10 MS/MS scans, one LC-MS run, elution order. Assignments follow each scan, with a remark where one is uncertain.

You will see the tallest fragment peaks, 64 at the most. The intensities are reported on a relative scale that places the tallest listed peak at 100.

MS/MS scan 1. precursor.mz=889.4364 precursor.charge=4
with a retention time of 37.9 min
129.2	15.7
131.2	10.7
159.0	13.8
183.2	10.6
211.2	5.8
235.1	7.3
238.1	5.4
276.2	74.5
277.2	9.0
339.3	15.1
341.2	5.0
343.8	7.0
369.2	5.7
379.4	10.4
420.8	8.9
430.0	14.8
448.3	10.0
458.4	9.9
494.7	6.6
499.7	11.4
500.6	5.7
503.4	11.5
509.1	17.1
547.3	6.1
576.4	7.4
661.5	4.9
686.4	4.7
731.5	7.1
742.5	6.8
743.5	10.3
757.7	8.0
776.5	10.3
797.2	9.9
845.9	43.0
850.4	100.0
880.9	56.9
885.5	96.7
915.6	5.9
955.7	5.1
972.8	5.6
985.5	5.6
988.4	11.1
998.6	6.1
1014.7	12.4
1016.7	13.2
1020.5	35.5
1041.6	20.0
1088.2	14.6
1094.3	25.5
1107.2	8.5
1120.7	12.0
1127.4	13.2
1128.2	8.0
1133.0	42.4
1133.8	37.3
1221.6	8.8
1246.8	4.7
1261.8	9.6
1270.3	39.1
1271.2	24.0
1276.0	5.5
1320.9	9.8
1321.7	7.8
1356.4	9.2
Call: unidentified

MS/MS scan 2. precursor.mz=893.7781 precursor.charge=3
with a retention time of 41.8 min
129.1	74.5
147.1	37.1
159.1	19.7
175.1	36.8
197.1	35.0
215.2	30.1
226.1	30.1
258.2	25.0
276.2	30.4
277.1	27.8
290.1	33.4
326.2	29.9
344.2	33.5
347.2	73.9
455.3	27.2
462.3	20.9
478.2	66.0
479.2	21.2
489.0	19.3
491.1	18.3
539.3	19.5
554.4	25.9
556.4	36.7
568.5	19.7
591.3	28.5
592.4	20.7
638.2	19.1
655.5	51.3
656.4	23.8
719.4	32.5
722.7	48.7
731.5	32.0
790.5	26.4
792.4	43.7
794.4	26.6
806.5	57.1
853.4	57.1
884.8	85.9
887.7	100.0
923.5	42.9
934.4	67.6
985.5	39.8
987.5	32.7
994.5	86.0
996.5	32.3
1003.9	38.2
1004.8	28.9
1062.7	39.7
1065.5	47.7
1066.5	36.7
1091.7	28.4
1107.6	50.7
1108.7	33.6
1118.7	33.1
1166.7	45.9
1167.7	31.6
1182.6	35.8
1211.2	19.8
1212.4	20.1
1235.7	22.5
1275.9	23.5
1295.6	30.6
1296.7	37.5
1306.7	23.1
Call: no peptide assigned

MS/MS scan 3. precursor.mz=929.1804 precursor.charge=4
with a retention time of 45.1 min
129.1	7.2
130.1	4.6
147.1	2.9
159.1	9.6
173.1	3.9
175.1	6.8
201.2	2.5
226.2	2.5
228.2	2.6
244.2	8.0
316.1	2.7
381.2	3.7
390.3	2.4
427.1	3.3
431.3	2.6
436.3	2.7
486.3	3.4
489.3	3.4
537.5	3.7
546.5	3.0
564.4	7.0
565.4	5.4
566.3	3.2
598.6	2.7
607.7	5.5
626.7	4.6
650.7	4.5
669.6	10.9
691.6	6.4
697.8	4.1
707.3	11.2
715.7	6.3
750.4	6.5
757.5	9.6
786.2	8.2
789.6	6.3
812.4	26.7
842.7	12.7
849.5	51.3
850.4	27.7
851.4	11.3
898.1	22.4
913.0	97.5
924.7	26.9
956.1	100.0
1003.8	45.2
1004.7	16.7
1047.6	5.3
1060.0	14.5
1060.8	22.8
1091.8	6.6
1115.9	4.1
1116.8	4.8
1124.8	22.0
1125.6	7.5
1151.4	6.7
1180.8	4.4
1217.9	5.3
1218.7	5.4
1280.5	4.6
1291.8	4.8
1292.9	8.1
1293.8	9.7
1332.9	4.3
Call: unidentified

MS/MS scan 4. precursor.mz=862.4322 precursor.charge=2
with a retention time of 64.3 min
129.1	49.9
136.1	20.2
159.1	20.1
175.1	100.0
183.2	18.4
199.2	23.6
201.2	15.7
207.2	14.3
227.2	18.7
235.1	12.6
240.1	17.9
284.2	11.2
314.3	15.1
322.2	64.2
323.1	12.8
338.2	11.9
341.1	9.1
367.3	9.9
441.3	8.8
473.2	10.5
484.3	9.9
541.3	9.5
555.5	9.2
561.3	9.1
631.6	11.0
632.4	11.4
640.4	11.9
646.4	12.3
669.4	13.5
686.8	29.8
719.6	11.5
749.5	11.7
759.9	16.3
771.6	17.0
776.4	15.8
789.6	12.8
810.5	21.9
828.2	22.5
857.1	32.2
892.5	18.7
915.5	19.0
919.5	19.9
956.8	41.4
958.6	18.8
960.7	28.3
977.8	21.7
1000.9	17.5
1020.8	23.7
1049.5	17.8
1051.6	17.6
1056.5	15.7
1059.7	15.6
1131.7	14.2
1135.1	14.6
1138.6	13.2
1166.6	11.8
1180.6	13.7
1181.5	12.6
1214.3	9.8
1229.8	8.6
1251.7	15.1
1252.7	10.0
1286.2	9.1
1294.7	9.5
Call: no peptide assigned

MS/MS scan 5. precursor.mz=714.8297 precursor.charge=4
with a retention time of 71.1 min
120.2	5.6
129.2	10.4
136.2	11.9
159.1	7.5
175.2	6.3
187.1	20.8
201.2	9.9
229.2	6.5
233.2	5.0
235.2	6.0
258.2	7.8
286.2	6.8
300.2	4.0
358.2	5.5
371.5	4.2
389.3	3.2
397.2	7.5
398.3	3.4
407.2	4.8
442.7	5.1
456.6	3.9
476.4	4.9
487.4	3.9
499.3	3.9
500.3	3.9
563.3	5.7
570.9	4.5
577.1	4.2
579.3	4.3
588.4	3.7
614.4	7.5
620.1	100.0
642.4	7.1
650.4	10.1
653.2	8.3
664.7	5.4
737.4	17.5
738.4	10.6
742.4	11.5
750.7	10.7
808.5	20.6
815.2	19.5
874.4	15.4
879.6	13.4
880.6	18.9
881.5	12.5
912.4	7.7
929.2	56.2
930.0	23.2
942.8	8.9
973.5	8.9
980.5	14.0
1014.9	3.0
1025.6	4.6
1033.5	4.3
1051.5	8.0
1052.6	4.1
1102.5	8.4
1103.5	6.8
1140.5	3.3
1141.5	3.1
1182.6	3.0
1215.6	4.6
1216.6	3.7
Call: not identified

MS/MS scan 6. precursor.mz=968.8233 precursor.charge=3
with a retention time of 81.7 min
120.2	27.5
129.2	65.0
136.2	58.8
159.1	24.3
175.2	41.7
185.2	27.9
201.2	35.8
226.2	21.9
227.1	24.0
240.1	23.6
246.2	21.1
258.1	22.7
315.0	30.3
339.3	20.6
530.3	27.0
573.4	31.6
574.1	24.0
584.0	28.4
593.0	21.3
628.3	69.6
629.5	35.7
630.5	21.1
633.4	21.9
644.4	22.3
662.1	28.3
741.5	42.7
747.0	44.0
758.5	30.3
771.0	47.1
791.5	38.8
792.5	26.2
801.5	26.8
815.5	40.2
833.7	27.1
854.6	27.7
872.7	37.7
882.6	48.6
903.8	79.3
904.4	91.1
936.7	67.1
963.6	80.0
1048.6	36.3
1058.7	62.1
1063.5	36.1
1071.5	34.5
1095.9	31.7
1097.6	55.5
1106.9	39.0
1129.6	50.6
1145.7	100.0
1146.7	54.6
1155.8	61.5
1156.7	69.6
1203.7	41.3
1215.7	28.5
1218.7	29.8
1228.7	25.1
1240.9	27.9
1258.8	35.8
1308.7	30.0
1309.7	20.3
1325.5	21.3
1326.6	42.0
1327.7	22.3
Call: IFYERGECVSVESFISGEDIKEIVR
Confidence: highly likely
Other candidates: -
Labelled peaks:
1145.7	y10
904.4	y16²⁺
1058.7	y9
136.2	imm Y
1097.6	b9
1146.7	y10+i
747.0	y13²⁺
741.5	b13-H2O²⁺
175.2	y1
872.7	y7
1258.8	y11
573.4	y10²⁺
584.0	b10-H2O²⁺
854.6	y7-H2O
120.2	imm F
644.4	y5
593.0	b10²⁺

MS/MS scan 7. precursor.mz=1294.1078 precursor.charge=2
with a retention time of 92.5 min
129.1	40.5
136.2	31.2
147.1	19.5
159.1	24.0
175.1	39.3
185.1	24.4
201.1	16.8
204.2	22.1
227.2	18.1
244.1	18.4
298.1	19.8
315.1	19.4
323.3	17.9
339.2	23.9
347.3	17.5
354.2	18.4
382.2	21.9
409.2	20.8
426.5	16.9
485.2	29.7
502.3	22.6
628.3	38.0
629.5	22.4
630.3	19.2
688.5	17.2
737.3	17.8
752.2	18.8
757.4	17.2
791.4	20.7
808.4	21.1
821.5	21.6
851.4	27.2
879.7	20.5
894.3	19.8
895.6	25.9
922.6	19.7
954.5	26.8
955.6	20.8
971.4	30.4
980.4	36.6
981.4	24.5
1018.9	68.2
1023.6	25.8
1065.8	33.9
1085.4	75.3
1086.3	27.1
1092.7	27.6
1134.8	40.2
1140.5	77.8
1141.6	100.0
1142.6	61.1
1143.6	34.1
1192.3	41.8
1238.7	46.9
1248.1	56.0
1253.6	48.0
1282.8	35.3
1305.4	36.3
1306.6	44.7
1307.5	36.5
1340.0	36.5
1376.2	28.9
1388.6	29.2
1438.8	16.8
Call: no peptide assigned

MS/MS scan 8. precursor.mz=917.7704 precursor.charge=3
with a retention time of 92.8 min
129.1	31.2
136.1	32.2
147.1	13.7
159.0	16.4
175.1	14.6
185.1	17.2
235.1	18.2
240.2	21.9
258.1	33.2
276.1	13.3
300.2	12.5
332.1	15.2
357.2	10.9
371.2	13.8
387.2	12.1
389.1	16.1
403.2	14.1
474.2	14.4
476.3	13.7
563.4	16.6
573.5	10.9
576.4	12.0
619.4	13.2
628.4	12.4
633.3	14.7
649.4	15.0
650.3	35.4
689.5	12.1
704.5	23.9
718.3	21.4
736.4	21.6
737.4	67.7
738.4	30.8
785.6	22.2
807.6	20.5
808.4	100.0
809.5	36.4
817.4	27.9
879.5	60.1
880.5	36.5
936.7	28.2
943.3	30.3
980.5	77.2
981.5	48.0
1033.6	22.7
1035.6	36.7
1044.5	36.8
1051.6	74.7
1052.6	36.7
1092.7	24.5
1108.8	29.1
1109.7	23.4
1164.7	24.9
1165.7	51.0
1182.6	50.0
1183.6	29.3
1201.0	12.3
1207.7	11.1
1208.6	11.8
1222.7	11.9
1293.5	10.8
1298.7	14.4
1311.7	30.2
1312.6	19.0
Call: EEEFK(+14.02)THHEMKDYSGFAGVSRPR
Confidence: about even
Other candidates: EEEFKTHHEMK(+14.02)DYSGFAGVSRPR (less likely)
These differ only in where the modification sits.
Labelled peaks under the best match:
1182.6	y20²⁺
258.1	y4²⁺
136.1	imm Y
1311.7	y12 or y22²⁺
1033.6	y10
175.1	y1

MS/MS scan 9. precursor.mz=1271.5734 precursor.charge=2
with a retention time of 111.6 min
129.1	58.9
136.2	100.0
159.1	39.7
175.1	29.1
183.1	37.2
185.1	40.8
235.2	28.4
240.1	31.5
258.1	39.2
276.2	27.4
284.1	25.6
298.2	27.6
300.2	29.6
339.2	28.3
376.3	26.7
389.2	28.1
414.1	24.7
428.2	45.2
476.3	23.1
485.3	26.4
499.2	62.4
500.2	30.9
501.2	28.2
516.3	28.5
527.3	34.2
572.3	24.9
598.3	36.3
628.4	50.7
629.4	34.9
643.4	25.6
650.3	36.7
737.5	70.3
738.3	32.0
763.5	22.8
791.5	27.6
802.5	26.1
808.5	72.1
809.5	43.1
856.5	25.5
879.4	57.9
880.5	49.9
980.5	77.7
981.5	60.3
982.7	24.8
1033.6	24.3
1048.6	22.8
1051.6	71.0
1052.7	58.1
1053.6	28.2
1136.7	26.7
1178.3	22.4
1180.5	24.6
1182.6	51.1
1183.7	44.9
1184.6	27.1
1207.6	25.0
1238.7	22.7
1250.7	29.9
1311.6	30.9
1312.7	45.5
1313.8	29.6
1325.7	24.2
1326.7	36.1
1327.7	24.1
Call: no confident match

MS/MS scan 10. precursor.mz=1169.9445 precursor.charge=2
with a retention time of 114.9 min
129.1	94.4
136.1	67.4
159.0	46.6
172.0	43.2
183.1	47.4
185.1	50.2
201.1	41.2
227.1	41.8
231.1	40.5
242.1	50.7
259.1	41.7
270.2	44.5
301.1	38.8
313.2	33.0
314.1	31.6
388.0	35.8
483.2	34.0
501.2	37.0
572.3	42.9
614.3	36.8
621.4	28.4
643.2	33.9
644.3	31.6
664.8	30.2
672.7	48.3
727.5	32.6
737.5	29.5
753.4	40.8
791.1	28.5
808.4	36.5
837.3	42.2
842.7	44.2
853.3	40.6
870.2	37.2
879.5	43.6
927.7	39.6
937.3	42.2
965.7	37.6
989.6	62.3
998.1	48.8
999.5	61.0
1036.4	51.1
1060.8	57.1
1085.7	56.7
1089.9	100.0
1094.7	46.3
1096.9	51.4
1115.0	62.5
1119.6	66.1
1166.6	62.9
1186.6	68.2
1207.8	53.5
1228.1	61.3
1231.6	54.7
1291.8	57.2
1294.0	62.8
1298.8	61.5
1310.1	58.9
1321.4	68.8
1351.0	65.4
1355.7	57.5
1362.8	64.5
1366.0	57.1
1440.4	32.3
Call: unidentified

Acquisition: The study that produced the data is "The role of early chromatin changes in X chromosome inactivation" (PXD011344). Taxonomy: Mus musculus. Experimental condition: strain: TX1072 female embryonic stem cell line or derived clone; material: embryonic stem cell nuclear extract; extract: anti-FLAG immunoprecipitation, on-bead digest. Peptides were produced with trypsin as the protease. The fragmentation method was HCD, and the measurements were made on Orbitrap Fusion. Low-resolution MS/MS; allow 0.5 m/z on fragment masses.